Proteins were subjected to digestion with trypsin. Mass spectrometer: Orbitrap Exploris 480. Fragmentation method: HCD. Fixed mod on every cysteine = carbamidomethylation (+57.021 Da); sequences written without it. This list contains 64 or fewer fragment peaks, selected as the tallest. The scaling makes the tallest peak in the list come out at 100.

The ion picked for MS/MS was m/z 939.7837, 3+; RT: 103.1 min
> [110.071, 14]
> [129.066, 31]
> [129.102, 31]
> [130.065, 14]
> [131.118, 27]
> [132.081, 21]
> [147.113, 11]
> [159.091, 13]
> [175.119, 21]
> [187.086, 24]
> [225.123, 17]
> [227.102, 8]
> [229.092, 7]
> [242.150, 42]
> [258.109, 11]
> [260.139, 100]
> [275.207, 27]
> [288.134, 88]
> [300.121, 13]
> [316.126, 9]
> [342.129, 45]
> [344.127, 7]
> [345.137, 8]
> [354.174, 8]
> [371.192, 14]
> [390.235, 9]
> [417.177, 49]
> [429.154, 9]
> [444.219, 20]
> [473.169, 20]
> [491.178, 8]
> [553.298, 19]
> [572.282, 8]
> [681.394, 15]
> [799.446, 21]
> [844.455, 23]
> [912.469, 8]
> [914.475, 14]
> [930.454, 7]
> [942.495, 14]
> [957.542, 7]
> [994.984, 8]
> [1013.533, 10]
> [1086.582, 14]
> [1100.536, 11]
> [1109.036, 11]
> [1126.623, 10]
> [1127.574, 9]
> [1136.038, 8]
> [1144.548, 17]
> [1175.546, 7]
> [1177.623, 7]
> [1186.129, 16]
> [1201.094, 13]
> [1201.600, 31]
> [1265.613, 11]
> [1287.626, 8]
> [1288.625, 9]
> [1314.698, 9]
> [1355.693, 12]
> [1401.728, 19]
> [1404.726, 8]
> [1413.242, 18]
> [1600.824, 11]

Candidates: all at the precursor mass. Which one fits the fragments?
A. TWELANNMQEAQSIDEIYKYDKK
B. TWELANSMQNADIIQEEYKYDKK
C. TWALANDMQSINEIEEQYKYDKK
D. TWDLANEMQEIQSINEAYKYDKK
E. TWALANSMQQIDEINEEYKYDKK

A

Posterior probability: 0.99
Fragment annotation: [(129.102, "y1-H2O"), (147.113, "y1"), (159.091, "imm W"), (229.092, "internal-NN"), (258.109, "internal-QE"), (260.139, "a2"), (275.207, "y2"), (288.134, "b2"), (390.235, "y3"), (417.177, "b3"), (553.298, "y4"), (681.394, "y5"), (844.455, "y6"), (957.542, "y7"), (994.984, "y16^2"), (1086.582, "y8"), (1109.036, "y18^2"), (1136.038, "y19-NH3^2"), (1144.548, "y19^2"), (1201.094, "y20^2"), (1201.600, "y9"), (1265.613, "y21^2"), (1314.698, "y10"), (1401.728, "y11"), (1600.824, "y13")]